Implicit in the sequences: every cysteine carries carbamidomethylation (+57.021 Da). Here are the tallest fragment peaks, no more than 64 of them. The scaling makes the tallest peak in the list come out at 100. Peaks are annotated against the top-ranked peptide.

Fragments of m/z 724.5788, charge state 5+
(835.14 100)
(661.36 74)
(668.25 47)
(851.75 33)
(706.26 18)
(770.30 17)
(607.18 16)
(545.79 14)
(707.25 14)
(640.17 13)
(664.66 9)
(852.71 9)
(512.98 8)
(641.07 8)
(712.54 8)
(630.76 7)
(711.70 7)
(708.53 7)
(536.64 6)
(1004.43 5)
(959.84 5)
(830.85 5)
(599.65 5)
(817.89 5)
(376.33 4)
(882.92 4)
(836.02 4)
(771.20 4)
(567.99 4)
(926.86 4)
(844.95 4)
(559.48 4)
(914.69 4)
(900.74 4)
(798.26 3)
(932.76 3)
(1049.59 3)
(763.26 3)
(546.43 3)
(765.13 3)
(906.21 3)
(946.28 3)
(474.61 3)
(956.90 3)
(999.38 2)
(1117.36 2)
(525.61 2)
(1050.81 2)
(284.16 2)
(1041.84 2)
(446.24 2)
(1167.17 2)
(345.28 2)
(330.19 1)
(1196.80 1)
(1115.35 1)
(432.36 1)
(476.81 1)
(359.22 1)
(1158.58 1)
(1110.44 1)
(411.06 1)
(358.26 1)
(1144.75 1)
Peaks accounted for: 607.18 b17(3+); 640.17 b18(3+); 706.26 y13(2+); 770.30 y15(2+); 851.75 y16(2+); 1049.59 y10
Interpretation: LGIPM[Oxidation]IYGIDAVHGHNNVYGATIFPHNVGLGVTR
Reliability: good
Next best: nothing close
Modified residues: oxidation on M5 | Elemental formula: C164H252N46O45S | Precursor mass error: +0.3 ppm | Bond coverage: 5 of 33 | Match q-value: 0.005 | Neutral mass: 3617.858 Da | Order not fixed by the main ion series: L1-N17, G20-A21, T22-F24, P25-R34

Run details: Biological source: Arabidopsis thaliana. Digestion protease: trypsin. Instrument used: LTQ Orbitrap Velos. MS2 resolution: low (0.5 m/z tolerance).